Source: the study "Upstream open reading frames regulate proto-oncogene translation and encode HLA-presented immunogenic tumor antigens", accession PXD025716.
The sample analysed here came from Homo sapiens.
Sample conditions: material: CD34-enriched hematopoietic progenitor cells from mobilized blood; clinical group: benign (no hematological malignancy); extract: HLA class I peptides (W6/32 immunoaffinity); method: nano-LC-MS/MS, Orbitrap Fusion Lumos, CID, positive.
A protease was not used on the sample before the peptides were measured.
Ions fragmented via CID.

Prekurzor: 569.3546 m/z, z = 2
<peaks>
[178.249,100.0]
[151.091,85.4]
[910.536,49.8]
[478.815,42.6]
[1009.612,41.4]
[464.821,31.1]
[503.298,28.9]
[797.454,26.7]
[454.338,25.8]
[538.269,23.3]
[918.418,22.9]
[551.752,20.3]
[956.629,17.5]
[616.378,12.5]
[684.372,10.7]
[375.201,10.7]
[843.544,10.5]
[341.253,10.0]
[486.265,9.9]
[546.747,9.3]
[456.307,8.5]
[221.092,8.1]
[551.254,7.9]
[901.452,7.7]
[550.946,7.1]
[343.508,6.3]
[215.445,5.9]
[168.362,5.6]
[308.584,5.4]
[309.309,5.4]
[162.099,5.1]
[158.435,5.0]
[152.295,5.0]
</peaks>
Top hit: KVILKNFLY (prob. 99%)
Elemental formula: C57H92N12O12; Calculated mass: 1136.6958 Da; Mass error: -1.0 ppm; Cleavages seen: 6 of 8; Source protein: GMP synthase [glutamine-hydrolyzing] (GMPS, P49915); Residues: 200-208; Organism: Homo sapiens; Measured neutral mass: 1136.695 Da
Identified fragments: y5 = 684.372, y6 = 797.454, y7 = 910.536, y8 = 1009.612, b3 = 341.253, b4 = 454.338, b7 = 843.544, b8 = 956.629, b8^2 = 478.815, y4-18 = 538.269, NFL internal = 375.201, LKNF internal = 503.298